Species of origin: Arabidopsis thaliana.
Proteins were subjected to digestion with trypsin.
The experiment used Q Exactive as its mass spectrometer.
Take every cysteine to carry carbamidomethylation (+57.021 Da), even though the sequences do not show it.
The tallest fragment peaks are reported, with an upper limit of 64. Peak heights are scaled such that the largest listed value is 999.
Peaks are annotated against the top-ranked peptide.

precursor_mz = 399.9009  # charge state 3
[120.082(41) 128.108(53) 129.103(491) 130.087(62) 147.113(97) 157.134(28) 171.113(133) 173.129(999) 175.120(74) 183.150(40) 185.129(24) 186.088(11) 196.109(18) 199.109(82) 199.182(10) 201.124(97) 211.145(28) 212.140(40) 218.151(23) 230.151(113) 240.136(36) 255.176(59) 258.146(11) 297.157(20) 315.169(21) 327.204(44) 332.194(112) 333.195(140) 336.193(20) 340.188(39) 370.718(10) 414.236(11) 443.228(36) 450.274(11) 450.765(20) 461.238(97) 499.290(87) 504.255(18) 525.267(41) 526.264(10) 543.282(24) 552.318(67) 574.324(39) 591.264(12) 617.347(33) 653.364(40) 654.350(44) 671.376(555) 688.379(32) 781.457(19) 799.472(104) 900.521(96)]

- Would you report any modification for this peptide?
  No reportable modification.

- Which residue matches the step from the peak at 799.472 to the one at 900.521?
  Subtraction gives 101.049, which matches the residue mass of threonine (T) (101.048).

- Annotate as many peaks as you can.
  147.11 y1 +K
332.19 y3 +GQ
461.24 y4 +E
574.32 y5 +I
671.38 y6 +P
336.19 y6(2+)
799.47 y7 +K
900.52 y8 +T
450.77 y8(2+)
499.29 y9(2+) +P
333.20 y9(3+)
201.12 b2 +SL
129.10 y1-H2O
130.09 y1-NH3
258.15 y2-NH3
315.17 y3-NH3
443.23 y4-H2O
653.36 y6-H2O
654.35 y6-NH3
781.46 y7-H2O
173.13 a2
171.11 internal PT-CO
183.15 internal LP-CO
186.09 internal GQ
199.11 internal PT
211.15 internal LP
212.14 internal TK-H2O
230.15 internal TK
327.20 internal PTK
340.19 internal PIE
525.27 internal PIEGQ

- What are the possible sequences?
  {"SLPTKPIEGQK": "99%"}